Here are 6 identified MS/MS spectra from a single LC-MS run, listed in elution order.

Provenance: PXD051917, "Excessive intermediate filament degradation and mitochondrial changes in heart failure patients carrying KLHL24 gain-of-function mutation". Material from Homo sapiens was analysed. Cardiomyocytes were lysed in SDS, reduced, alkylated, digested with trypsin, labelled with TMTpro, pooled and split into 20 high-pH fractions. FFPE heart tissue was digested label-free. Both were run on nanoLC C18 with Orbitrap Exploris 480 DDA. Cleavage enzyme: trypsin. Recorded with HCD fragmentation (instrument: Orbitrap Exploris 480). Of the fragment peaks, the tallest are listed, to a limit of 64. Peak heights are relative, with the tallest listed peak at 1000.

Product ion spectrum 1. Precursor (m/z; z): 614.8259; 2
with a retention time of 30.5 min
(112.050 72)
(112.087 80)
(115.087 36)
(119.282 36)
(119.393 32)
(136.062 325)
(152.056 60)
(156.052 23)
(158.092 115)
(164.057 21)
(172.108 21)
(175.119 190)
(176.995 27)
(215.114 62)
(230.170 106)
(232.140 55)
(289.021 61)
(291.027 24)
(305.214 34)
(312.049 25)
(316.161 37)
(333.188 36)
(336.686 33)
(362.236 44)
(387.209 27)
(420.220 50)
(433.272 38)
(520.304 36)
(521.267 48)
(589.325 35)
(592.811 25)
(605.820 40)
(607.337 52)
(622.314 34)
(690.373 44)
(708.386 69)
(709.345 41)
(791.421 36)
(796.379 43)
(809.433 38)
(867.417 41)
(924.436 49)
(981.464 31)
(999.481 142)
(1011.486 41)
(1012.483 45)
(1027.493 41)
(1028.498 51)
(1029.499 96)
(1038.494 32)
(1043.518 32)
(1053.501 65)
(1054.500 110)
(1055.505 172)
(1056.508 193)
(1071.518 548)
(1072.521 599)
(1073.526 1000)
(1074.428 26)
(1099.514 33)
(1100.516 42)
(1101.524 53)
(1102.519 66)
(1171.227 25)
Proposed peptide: (+304.21)-GSGTTSGTTR, probability 90%
Chemical formula: C42[13C]7H86N14[15N]2O20
Bonds covered: 4 of 9
What each peak is:
112.087 → imm. R-NH3
158.092 → y1-NH3
175.119 → y1
305.214 → whole tag
362.236 → b1
521.267 → y5
589.325 → b4-H2O
605.820 → precursor-H2O^2
607.337 → b4
622.314 → y6
690.373 → b5-H2O
708.386 → b5
867.417 → y9

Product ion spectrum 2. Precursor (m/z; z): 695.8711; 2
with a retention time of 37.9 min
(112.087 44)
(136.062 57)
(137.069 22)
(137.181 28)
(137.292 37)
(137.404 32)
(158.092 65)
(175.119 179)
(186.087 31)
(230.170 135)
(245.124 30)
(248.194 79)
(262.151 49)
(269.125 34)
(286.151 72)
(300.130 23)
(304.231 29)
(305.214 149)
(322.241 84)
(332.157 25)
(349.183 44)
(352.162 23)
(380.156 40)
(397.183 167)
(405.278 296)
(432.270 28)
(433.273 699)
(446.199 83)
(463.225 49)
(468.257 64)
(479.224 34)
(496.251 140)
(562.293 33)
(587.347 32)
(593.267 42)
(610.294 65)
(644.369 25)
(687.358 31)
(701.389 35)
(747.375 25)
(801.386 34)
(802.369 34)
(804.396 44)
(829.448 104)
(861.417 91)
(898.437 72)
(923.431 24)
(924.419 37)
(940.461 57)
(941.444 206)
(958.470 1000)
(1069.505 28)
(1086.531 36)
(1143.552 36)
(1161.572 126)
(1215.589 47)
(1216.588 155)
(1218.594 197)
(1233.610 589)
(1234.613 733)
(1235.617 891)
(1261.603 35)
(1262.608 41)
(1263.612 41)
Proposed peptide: (+304.21)-QPGGGQVNSSR, probability 99%
Chemical formula: C50[13C]7H96N18[15N]2O20
Bonds covered: 10 of 10
What each peak is:
112.087 → imm. R-NH3
158.092 → y1-NH3
175.119 → y1
186.087 → internal-GQ
245.124 → y2-NH3
262.151 → y2
269.125 → internal-PGGG
300.130 → internal-GGGQ
305.214 → whole tag
332.157 → y3-NH3
349.183 → y3
397.183 → internal-PGGGQ
405.278 → a1
433.273 → b1
446.199 → y4-NH3
463.225 → y4
496.251 → internal-PGGGQV
562.293 → y5
587.347 → b3
644.369 → b4
687.358 → precursor-NH3^2
701.389 → b5
747.375 → y7
804.396 → y8
829.448 → b6
861.417 → y9
940.461 → y10-H2O
941.444 → y10-NH3
958.470 → y10

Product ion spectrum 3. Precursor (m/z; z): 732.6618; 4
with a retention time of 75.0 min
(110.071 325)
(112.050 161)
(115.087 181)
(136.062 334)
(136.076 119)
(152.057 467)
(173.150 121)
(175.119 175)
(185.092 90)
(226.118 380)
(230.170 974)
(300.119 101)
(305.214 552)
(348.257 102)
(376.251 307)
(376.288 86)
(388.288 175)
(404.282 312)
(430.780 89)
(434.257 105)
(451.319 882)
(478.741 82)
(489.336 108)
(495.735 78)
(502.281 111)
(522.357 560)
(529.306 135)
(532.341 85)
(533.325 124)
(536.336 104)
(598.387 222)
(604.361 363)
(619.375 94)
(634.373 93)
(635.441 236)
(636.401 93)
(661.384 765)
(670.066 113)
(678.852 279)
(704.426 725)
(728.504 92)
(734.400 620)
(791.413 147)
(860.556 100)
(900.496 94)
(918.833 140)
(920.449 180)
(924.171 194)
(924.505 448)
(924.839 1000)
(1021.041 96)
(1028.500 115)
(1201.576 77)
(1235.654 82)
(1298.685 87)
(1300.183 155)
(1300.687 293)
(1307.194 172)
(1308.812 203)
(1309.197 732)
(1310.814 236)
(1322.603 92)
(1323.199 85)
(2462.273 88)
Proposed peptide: (+304.21)-VEEEEERNQILQNEK(+304.21)K(+304.21), probability 90%
Chemical formula: C107[13C]21H214N28[15N]6O42
Bonds covered: 5 of 15
What each peak is:
305.214 → whole tag
376.288 → a1
404.282 → b1
451.319 → y1
533.325 → b2
619.375 → y5-NH3^2
634.373 → a3
670.066 → y11^3
791.413 → b4
920.449 → b5

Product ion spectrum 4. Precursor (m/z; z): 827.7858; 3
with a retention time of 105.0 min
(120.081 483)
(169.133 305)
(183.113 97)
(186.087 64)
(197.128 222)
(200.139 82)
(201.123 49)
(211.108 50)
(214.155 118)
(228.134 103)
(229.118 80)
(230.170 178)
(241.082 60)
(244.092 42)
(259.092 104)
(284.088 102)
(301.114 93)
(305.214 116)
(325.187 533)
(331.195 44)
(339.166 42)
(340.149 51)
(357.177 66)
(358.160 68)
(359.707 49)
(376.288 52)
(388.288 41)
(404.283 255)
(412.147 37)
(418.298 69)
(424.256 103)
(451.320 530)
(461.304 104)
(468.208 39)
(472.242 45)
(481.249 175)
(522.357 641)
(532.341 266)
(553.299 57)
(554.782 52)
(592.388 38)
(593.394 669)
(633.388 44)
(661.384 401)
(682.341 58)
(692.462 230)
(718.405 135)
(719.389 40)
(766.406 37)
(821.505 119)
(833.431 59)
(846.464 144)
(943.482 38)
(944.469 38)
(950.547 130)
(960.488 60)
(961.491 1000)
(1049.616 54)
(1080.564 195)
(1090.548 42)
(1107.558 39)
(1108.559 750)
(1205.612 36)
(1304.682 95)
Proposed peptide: (+304.21)-VGAEGQDFPVQVEEVAAK(+304.21), probability 99%
Chemical formula: C98[13C]14H179N23[15N]4O35
Bonds covered: 17 of 17
What each peak is:
120.081 → imm. F
169.133 → internal-PV-CO
186.087 → internal-GQ
197.128 → internal-PV
200.139 → internal-VQ-CO
201.123 → internal-VE-CO
211.108 → internal-VE-H2O
228.134 → internal-VQ
229.118 → internal-VE
241.082 → internal-EE-H2O
244.092 → internal-QD
259.092 → internal-EE
301.114 → internal-GQD
305.214 → whole tag
325.187 → internal-PVQ
339.166 → internal-QVE-H2O
340.149 → internal-VEE-H2O
357.177 → internal-QVE
358.160 → internal-VEE
376.288 → a1
404.283 → b1
424.256 → internal-PVQV
451.320 → y1
461.304 → b2
522.357 → y2
532.341 → b3
553.299 → internal-PVQVE
593.394 → y3
633.388 → a4
661.384 → b4
682.341 → internal-PVQVEE
692.462 → y4
718.405 → b5
821.505 → y5
846.464 → b6
943.482 → b7-H2O
944.469 → b7-NH3
950.547 → y6
961.491 → b7
1049.616 → y7
1080.564 → a8
1090.548 → b8-H2O
1108.559 → b8
1205.612 → b9
1304.682 → b10

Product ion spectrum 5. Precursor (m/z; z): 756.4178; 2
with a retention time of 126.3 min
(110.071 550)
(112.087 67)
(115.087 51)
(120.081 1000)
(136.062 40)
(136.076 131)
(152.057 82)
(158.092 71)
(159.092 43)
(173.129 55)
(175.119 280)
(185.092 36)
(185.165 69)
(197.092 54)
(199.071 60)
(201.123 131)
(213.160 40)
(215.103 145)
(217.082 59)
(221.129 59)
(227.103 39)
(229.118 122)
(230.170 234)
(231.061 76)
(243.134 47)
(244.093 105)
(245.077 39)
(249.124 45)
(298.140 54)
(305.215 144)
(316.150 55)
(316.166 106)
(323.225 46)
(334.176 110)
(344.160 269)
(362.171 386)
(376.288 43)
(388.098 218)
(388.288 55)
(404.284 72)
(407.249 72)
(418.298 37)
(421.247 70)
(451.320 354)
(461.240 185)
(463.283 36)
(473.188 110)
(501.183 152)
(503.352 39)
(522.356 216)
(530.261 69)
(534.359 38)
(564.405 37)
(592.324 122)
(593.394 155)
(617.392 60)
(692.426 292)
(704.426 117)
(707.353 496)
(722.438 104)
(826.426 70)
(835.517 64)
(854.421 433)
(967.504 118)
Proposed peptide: (+42.01)-ATFVSELEAAK(+304.21), probability 99%
Chemical formula: C62[13C]7H111N13[15N]2O22
Bonds covered: 8 of 10
What each peak is:
120.081 → imm. F
197.092 → b2-H2O
215.103 → b2
298.140 → internal-VSE-H2O
305.215 → whole tag
316.150 → internal-VSE
334.176 → a3
344.160 → b3-H2O
362.171 → b3
451.320 → y1
461.240 → b4
522.356 → y2
530.261 → b5-H2O
593.394 → y3
704.426 → y4-H2O
722.438 → y4
835.517 → y5

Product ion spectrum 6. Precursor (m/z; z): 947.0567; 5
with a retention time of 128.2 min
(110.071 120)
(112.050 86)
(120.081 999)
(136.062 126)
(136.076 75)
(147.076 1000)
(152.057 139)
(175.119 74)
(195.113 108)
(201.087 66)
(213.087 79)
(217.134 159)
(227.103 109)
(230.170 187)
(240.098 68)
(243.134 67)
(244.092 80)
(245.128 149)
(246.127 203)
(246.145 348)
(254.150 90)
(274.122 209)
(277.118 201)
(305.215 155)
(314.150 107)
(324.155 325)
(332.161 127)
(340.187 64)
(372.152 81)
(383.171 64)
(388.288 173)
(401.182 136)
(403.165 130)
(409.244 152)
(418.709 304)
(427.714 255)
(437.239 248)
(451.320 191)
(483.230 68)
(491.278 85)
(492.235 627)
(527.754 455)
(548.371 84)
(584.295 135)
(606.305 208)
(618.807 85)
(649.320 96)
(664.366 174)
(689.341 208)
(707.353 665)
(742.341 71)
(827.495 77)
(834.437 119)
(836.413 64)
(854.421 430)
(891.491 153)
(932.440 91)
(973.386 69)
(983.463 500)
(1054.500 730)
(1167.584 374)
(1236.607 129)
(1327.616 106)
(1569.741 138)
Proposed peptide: (+304.21)-ADDTFEALC(+57.02)IEPFSSPPELPDVM(+15.99)K(+304.21)PQDSGSSANEQAVQ, probability 90%
Chemical formula: C191[13C]14H318N46[15N]4O73S2
Bonds covered: 11 of 37
What each peak is:
120.081 → imm. F
147.076 → y1
195.113 → internal-PP
201.087 → internal-EA
213.087 → internal-PD
217.134 → internal-PF-CO
227.103 → internal-EP
243.134 → internal-IE
244.092 → internal-QD
245.128 → internal-PF
246.127 → internal-LC(+57.02)-CO
246.145 → y2
274.122 → internal-LC(+57.02)
277.118 → internal-FE
305.215 → whole tag
314.150 → internal-PFS-H2O
324.155 → internal-PPE
332.161 → internal-PFS
340.187 → internal-IEP
372.152 → internal-NEQ
403.165 → internal-C(+57.02)IE
437.239 → internal-PPEL
491.278 → b2
606.305 → b3
649.320 → internal-PPELPD
689.341 → b4-H2O
707.353 → b4
742.341 → y7-NH3
836.413 → b5-H2O
854.421 → b5
891.491 → internal-PDVM(+15.99)K(+304.21)
983.463 → b6
1054.500 → b7
1167.584 → b8
1327.616 → b9
1569.741 → b11